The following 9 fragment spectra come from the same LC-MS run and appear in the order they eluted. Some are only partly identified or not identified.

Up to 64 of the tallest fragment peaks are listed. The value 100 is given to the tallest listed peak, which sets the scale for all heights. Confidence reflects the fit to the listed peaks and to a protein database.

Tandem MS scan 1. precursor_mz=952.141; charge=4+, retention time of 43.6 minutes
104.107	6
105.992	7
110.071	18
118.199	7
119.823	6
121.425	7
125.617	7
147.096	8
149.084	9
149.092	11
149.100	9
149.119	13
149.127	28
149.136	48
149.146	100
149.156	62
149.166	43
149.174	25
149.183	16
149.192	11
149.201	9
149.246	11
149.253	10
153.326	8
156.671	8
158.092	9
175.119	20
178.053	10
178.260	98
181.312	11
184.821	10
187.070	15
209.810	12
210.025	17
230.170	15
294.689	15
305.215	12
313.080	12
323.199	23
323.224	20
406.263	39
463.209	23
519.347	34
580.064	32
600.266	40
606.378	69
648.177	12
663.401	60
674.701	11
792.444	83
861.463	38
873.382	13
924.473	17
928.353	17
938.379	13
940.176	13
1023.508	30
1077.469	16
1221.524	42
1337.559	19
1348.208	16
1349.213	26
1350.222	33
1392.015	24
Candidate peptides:
#1 [+304.2071]-TLSGEC[+57.0215]APC[+57.0215]DC[+57.0215]N[+0.9840]GNSHEC[+57.0215]LDGSGFC[+57.0215]LHC[+57.0215]QR via the M+2 peak (75%)
#2 [+304.2071]-TLSGEC[+57.0215]APC[+57.0215]DC[+57.0215]NGN[+0.9840]SHEC[+57.0215]LDGSGFC[+57.0215]LHC[+57.0215]QR via the M+2 peak (15%)
Protein's organism: Mus musculus
Annotated peaks for the leading candidate: 110.071 is Imm-H | 158.092 is y1-NH3 | 175.119 is y1 | 305.215 is whole tag | 406.263 is b1 | 463.209 is y3 | 519.347 is b2 | 600.266 is y4 | 606.378 is b3 | 648.177 is int. PC[+57.0215]DC[+57.0215]N[+0.9840] | 663.401 is b4 | 792.444 is b5 | 873.382 is y6 | 938.379 is y15(2+) | 1023.508 is b7 | 1077.469 is y8 | 1221.524 is y10

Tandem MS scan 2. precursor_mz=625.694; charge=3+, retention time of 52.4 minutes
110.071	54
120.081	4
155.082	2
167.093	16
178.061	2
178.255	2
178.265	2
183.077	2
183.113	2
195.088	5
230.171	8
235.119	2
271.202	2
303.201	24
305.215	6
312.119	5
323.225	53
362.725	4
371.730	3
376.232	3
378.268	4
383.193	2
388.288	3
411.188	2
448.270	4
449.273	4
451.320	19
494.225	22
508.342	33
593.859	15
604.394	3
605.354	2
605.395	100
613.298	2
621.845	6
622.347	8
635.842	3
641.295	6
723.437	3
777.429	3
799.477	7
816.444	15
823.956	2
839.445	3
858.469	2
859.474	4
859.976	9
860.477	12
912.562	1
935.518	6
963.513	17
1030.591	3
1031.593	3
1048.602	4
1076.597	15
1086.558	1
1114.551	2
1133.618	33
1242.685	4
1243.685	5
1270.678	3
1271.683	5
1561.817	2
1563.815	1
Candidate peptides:
#1 [+304.2071]-Q[-17.0265]AEVTFLGHPGK[+304.2071] (70%)
Annotated peaks: 110.071 is Imm-H | 120.081 is Imm-F | 155.082 is int. PG | 167.093 is int. GH-CO | 195.088 is int. GH | 235.119 is int. HP | 303.201 is y3(2+) | 305.215 is whole tag | 371.730 is y4(2+) | 448.270 is y6-NH3(2+) | 451.320 is y1 | 508.342 is y2 | 605.395 is y3 | 635.842 is b9(2+) | 799.477 is y5 | 816.444 is b5 | 912.562 is y6 | 935.518 is a6 | 963.513 is b6 | 1048.602 is a7 | 1076.597 is b7 | 1133.618 is b8 | 1242.685 is a9 | 1243.685 is a9 iso1 | 1270.678 is b9 | 1271.683 is b9 iso1

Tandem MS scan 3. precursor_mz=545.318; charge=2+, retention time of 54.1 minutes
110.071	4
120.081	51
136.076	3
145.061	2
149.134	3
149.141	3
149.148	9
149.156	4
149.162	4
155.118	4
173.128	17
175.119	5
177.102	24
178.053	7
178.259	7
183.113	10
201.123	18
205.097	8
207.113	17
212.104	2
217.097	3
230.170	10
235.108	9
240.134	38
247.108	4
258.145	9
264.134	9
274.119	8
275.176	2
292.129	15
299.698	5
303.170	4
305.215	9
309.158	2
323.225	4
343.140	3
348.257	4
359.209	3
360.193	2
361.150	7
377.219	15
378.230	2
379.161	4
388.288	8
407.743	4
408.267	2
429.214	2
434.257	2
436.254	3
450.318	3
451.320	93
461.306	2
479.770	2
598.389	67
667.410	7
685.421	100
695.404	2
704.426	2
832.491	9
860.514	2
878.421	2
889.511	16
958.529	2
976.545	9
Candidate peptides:
#1 LSGFSFK[+304.2071] (99%)
Modified residues: a TMTpro tag on K7
Calculated monoisotopic mass: 1088.6191 Da
Matched intensity: 78%
Protein's organism: Mus musculus
Annotated peaks: 120.081 is Imm-F | 145.061 is int. SG | 173.128 is a2 | 177.102 is int. GF-CO | 183.113 is b2-H2O | 201.123 is b2 | 205.097 is int. GF | 207.113 is int. FS-CO | 217.097 is int. FS-H2O | 235.108 is int. FS | 240.134 is b3-H2O | 258.145 is b3 | 274.119 is int. SGF-H2O | 292.129 is int. SGF | 305.215 is whole tag | 379.161 is int. SGFS | 407.743 is y4-H2O(2+) | 436.254 is y5-H2O(2+) | 451.320 is y1 | 479.770 is y6-H2O(2+) | 598.389 is y2 | 667.410 is y3-H2O | 685.421 is y3 | 832.491 is y4 | 889.511 is y5 | 958.529 is y6-H2O | 976.545 is y6

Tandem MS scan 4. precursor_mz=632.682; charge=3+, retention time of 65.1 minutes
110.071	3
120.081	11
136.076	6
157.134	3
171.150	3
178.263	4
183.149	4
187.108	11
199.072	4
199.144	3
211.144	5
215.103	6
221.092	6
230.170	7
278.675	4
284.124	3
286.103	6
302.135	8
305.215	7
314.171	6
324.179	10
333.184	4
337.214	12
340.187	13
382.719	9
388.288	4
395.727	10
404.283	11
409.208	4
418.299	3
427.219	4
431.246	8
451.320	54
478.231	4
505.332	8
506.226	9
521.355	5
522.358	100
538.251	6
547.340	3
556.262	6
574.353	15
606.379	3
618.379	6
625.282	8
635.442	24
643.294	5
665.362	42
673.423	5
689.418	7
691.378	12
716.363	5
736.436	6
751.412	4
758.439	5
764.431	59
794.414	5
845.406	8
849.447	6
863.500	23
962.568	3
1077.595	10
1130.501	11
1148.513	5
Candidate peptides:
#1 YGVGEPLESESLIAK[+304.2071] (99%)
Modified residues: a TMTpro tag on K15
Calculated monoisotopic mass: 1895.0212 Da
Matched intensity: 41%
Protein's organism: Mus musculus
Annotated peaks: 136.076 is Imm-Y | 221.092 is b2 | 284.124 is int. GEP | 305.215 is whole tag | 340.187 is int. EPL | 427.219 is int. PLES | 451.320 is y1 | 478.231 is a5 | 505.332 is y2-NH3 | 506.226 is b5 | 522.358 is y2 | 556.262 is int. PLESE | 635.442 is y3 | 643.294 is int. PLESES | 716.363 is b7 | 845.406 is b8 | 1130.501 is b11-H2O | 1148.513 is b11

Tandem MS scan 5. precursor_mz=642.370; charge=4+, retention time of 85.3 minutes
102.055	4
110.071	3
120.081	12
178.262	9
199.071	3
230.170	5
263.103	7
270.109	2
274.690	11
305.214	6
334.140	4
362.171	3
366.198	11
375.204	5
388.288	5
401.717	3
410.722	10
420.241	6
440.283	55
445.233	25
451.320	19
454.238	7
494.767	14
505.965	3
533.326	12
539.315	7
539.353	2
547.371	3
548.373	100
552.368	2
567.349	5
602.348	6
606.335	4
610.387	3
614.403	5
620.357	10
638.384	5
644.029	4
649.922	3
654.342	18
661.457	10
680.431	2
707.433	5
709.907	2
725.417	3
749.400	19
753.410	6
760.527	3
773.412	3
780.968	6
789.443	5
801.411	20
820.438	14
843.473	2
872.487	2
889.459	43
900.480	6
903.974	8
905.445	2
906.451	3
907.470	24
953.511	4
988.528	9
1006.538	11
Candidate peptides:
#1 [+304.2071]-SVEETRM[+15.9949]K[+304.2071]ELSSLK[+304.2071] via the M+1 peak (40%)
Annotated peaks: 102.055 is Imm-E | 305.214 is whole tag | 451.320 is y1 | 602.348 is b3-H2O | 620.357 is b3 | 725.417 is y13(3+) | 749.400 is b4

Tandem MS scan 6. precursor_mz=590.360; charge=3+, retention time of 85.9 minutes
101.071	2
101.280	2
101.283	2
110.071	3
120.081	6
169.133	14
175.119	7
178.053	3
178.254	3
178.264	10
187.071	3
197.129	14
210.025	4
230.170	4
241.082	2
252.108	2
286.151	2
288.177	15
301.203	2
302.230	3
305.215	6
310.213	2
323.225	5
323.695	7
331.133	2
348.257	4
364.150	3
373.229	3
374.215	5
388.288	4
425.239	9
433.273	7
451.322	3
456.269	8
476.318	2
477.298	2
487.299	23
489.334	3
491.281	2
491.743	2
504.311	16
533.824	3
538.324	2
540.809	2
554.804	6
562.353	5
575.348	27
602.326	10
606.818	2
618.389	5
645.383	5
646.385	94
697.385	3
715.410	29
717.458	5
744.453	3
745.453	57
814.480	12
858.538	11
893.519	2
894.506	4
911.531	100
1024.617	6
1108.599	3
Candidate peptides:
#1 [+304.2071]-QAAAVLPVLDLAQR (99%)
Modified residues: a TMTpro tag on the N-terminus
Calculated monoisotopic mass: 1768.0532 Da
Matched intensity: 78%
Protein's organism: Mus musculus
Specificity: one end was not made by the enzyme
Annotated peaks: 101.071 is Imm-Q | 169.133 is int. PV-CO | 175.119 is y1 | 197.129 is int. PV | 286.151 is y2-NH3 | 305.215 is whole tag | 310.213 is int. VLP | 374.215 is y3 | 425.239 is int. PVLD | 433.273 is b1 | 456.269 is y8(2+) | 476.318 is a2 | 487.299 is y4 | 504.311 is b2 | 538.324 is int. PVLDL | 575.348 is b3 | 602.326 is y5 | 618.389 is a4 | 646.385 is b4 | 715.410 is y6 | 717.458 is a5 | 745.453 is b5 | 814.480 is y7 | 858.538 is b6 | 893.519 is y8-H2O | 894.506 is y8-NH3 | 911.531 is y8 | 1024.617 is y9

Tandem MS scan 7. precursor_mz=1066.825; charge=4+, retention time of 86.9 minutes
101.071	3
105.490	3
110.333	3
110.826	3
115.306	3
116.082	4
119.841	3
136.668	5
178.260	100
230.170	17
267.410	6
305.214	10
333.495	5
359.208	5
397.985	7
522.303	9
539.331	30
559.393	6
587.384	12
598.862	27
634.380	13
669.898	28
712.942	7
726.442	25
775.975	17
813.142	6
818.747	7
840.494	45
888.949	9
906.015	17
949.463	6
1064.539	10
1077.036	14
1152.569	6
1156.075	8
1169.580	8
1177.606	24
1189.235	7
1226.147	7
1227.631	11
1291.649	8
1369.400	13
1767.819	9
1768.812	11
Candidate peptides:
#1 [+304.2071]-SLK[+304.2071]SGDAAIVEMVPGK[+304.2071]PMC[+57.0215]VESFSQYPPLGR via the M+1 peak (75%)
#2 [+304.2071]-SLK[+304.2071]SGDAAIVEMVPGK[+304.2071]PMC[+57.0215]VESFSQ[+0.9840]YPPLGR (15%)
The 1 Da shift has two readings: isotope or deamidation.
Protein's organism: Mus musculus
Annotated peaks for the leading candidate: 101.071 is Imm-Q | 305.214 is whole tag | 522.303 is y5-NH3 | 539.331 is y5 | 587.384 is int. PGK[+304.2071] | 598.862 is b6(2+) | 634.380 is b7(2+) | 669.898 is b8(2+) | 726.442 is b9(2+) | 775.975 is b10(2+) | 840.494 is b11(2+) | 906.015 is b12(2+) | 1177.606 is y18(2+) | 1767.819 is y15 | 1768.812 is y15 iso1

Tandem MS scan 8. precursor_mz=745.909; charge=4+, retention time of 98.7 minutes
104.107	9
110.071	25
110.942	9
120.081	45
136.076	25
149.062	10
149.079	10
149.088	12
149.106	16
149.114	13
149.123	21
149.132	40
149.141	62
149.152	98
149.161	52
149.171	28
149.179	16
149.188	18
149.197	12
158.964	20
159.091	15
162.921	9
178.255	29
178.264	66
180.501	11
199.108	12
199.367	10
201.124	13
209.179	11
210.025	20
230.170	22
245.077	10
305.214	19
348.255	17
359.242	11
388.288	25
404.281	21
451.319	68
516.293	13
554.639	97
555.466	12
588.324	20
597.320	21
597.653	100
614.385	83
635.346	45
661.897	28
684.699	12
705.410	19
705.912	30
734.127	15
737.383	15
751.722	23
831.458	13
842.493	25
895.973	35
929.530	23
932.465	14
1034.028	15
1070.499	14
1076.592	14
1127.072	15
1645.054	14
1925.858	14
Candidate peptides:
#1 [+304.2071]-MIIYRDLISHDELFSDIYK[+304.2071] via the M+1 peak (99%)
Modified residues: a TMTpro tag on the N-terminus and a TMTpro tag on K19
Calculated monoisotopic mass: 2978.6073 Da
Matched intensity: 46%
Protein's organism: Mus musculus
Annotated peaks: 110.071 is Imm-H | 120.081 is Imm-F | 136.076 is Imm-Y | 201.124 is int. IS | 245.077 is int. DE | 305.214 is whole tag | 451.319 is y1 | 516.293 is b10(3+) | 554.639 is b11(3+) | 597.653 is b12(3+) | 614.385 is y2 | 635.346 is b13(3+) | 661.897 is b8(2+) | 705.410 is b9(2+) | 705.912 is b9(2+) iso1 | 751.722 is b16(3+) | 831.458 is b11(2+) | 842.493 is y4 | 895.973 is b12(2+) | 929.530 is y5 | 1076.592 is y6 | 1127.072 is b16(2+)

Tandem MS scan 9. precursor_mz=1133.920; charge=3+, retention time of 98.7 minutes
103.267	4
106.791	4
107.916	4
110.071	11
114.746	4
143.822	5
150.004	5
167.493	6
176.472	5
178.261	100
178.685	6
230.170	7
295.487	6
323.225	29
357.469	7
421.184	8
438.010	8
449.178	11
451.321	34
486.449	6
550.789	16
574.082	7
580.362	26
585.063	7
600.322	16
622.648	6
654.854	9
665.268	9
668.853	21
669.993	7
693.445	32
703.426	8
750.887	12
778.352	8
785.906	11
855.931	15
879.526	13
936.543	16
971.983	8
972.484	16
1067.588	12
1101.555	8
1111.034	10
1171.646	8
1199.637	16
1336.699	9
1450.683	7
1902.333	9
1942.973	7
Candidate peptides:
#1 [+304.2071]-Q[-17.0265]EAHFSLVHYAGTVDYNIMGWLEK[+304.2071] (35%)
Annotated peaks: 110.071 is Imm-H | 451.321 is y1 | 550.789 is b7(2+) | 580.362 is y2 | 600.322 is b8(2+) | 668.853 is b9(2+) | 693.445 is y3 | 785.906 is b11(2+) | 855.931 is b13-H2O(2+) | 879.526 is y4 | 936.543 is y5 | 971.983 is b15(2+) | 972.484 is b15(2+) iso1 | 1067.588 is y6 | 1171.646 is a8 | 1199.637 is b8 | 1336.699 is b9 | 1942.973 is b15

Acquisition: The analysed material came from Mus musculus. Experimental condition: material: heart. enzyme=trypsin. How were the spectra acquired? On Orbitrap Fusion Lumos, using HCD.